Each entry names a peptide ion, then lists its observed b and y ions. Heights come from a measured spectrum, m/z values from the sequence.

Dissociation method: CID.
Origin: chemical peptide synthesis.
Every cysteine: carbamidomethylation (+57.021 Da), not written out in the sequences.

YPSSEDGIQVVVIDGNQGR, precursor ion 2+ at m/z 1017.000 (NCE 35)
348.155|2 = b3+,
435.187|2 = b4+,
474.242|5 = y4+,
479.259|1 = y9++,
528.793|3 = y10++,
531.263|75 = y5+,
564.230|4 = b5+,
646.290|55 = y6+,
677.875|4 = y13++,
679.257|21 = b6+,
735.389|6 = y14++,
736.278|4 = b7+,
759.374|78 = y7+,
799.910|3 = y15++,
843.426|6 = y16++,
849.362|14 = b8+,
858.443|100 = y8+,
886.942|6 = y17++,
935.469|23 = y18++,
957.511|63 = y9+,
977.421|21 = b9+,
1056.580|32 = y10+,
1076.490|17 = b10+,
1175.558|36 = b11+,
1184.638|51 = y11+,
1274.626|21 = b12+,
1297.722|10 = y12+,
1354.744|32 = y13+,
1387.710|13 = b13+,
1469.771|14 = y14+,
1502.737|19 = b14+,
1598.813|3 = y15+,
1673.802|2 = b16+,
1685.845|3 = y16+,
1772.877|5 = y17+,
1858.882|2 = b18+

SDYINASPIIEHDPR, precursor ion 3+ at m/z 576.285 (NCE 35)
175.119|4 = y1+,
203.066|5 = b2+,
272.172|75 = y2+,
366.130|28 = b3+,
479.214|20 = b4+,
488.764|7 = y8++,
524.258|1 = y4+,
532.280|23 = y9++,
567.799|23 = y10++,
593.257|5 = b5+,
624.820|88 = y11++,
664.294|10 = b6+,
681.362|75 = y12++,
728.341|86 = b13++,
751.326|3 = b7+,
762.894|100 = y13++,
776.868|1 = b14++,
820.407|4 = y14++

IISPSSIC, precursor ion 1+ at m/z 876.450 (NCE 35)
292.133|2 = y2+,
314.207|1 = b3+,
379.165|2 = y3+,
466.197|2 = y4+,
498.292|5 = b5+,
563.249|100 = y5+,
585.324|23 = b6+,
650.281|65 = y6+,
698.408|51 = b7+,
763.365|2 = y7+

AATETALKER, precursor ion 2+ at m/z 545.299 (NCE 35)
175.119|7 = y1+,
244.129|5 = b3+,
304.162|11 = y2+,
359.216|10 = y6++,
373.172|3 = b4+,
423.738|9 = y7++,
432.257|17 = y3+,
458.243|4 = b9++,
474.219|100 = b5+,
509.780|36 = y9++,
616.378|27 = y5+,
658.341|5 = b7+,
717.425|49 = y6+,
786.436|1 = b8+,
846.468|46 = y7+,
915.478|9 = b9+,
947.516|12 = y8+

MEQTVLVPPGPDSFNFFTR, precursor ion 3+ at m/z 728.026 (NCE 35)
565.767|1 = y9++,
589.265|5 = b5+,
684.346|2 = y5+,
691.330|100 = y12++,
702.349|4 = b6+,
740.865|5 = y13++,
797.407|16 = y14++,
801.417|18 = b7+,
897.465|1 = y16++

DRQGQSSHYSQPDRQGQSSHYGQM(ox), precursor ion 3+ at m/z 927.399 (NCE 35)
514.197|13 = y4+,
530.234|9 = b9++,
573.750|4 = b10++,
637.779|17 = b11++,
647.783|26 = y11++,
651.255|9 = y5+,
738.288|4 = y6+,
743.819|13 = b13++,
753.823|22 = y13++,
759.338|4 = b7+,
817.852|4 = y14++,
821.869|13 = b14++,
825.320|13 = y7+,
861.368|22 = y15++,
885.899|17 = b15++,
896.397|17 = b8+,
914.409|4 = b16++,
942.900|4 = y16++,
978.439|26 = b17++,
1010.400|4 = y9+,
1011.430|9 = y17++,
1021.955|9 = b18++,
1059.460|9 = b9+,
1065.471|17 = b19++,
1134.000|100 = b20++,
1215.532|52 = b21++,
1244.043|17 = b22++,
1274.551|9 = b11+,
1294.559|9 = y11+,
1486.631|17 = b13+,
1506.639|4 = y13+

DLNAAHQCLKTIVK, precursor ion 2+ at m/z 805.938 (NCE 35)
246.181|8 = y2+,
343.161|12 = b3+,
359.265|8 = y3+,
414.198|16 = b4+,
455.695|3 = b8++,
460.313|31 = y4+,
485.235|12 = b5+,
495.294|3 = y8++,
512.237|5 = b9++,
563.824|17 = y9++,
576.285|9 = b10++,
588.408|13 = y5+,
599.342|17 = y10++,
622.294|31 = b6+,
626.809|41 = b11++,
634.861|19 = y11++,
683.351|44 = b12++,
691.882|35 = y12++,
701.492|15 = y6+,
732.885|72 = b13++,
748.424|100 = y13++,
750.353|36 = b7+,
861.523|33 = y7+,
910.384|21 = b8+,
989.581|43 = y8+,
1023.468|77 = b9+,
1126.640|75 = y9+,
1151.563|36 = b10+,
1197.677|24 = y10+,
1252.610|5 = b11+,
1268.714|7 = y11+,
1365.694|25 = b12+,
1382.757|3 = y12+,
1464.763|11 = b13+

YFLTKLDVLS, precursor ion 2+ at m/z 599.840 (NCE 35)
219.134|6 = y2+,
311.139|28 = b2+,
383.729|4 = b6++,
424.223|9 = b3+,
433.229|2 = y4+,
441.242|3 = b7++,
490.776|33 = b8++,
518.308|2 = y9++,
525.271|12 = b4+,
546.313|7 = y5+,
547.318|100 = b9++,
653.366|7 = b5+,
674.408|10 = y6+,
766.450|7 = b6+,
775.456|28 = y7+,
881.477|6 = b7+,
888.540|73 = y8+,
980.545|46 = b8+,
1035.609|2 = y9+,
1093.629|7 = b9+

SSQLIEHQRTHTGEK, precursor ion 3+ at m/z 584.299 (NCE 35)
175.071|2 = b2+,
303.130|8 = b3+,
333.177|2 = y3+,
398.203|3 = b7++,
414.720|1 = y7++,
416.214|12 = b4+,
434.225|3 = y4+,
478.749|7 = y8++,
529.298|4 = b5+,
540.283|3 = b9++,
547.279|21 = y9++,
571.283|4 = y5+,
611.800|38 = y10++,
658.341|2 = b6+,
659.337|14 = b11++,
668.342|82 = y11++,
672.331|2 = y6+,
709.860|2 = b12++,
724.884|100 = y12++,
738.371|2 = b13++,
788.913|44 = y13++,
795.400|5 = b7+,
802.892|31 = b14++,
828.432|1 = y7+,
832.429|2 = y14++

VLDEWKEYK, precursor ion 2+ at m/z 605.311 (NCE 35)
213.160|11 = b2+,
310.176|51 = y2+,
328.187|13 = b3+,
377.200|1 = y5++,
386.205|2 = b6++,
439.219|13 = y3+,
441.721|4 = y6++,
457.229|6 = b4+,
499.235|47 = y7++,
555.777|43 = y8++,
567.314|13 = y4+,
643.309|9 = b5+,
753.393|35 = y5+,
771.404|9 = b6+,
882.436|35 = y6+,
900.446|77 = b7+,
997.463|100 = y7+,
1063.510|20 = b8+,
1110.547|5 = y8+

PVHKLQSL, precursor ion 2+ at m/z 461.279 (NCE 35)
197.128|15 = b2+,
219.134|11 = y2+,
334.187|10 = b3+,
347.193|3 = y3+,
352.216|7 = b6++,
363.219|100 = y6++,
395.732|23 = b7++,
412.753|21 = y7++,
575.366|5 = b5+,
588.372|22 = y5+,
703.425|16 = b6+,
725.430|92 = y6+,
790.457|2 = b7+,
824.499|5 = y7+

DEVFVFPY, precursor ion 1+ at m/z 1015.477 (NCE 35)
426.202|12 = y3+,
491.214|6 = b4+,
525.271|2 = y4+,
590.282|24 = b5+,
672.339|3 = y5+,
737.350|100 = b6+,
771.408|3 = y6+,
834.403|14 = b7+,
900.450|2 = y7+

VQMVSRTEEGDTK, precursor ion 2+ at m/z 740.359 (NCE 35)
228.134|4 = b2+,
248.160|21 = y2+,
359.175|4 = b3+,
363.187|1 = y3+,
420.209|9 = y4+,
458.243|1 = b4+,
545.275|1 = b5+,
549.251|9 = y5+,
561.275|2 = y10++,
616.782|2 = b11++,
626.796|11 = y11++,
667.306|4 = b12++,
678.294|4 = y6+,
690.825|9 = y12++,
701.376|8 = b6+,
779.342|3 = y7+,
802.424|2 = b7+,
931.467|19 = b8+,
935.443|3 = y8+,
1022.475|8 = y9+,
1060.509|22 = b9+,
1117.531|3 = b10+,
1121.543|7 = y10+,
1232.558|100 = b11+,
1252.584|13 = y11+,
1333.605|12 = b12+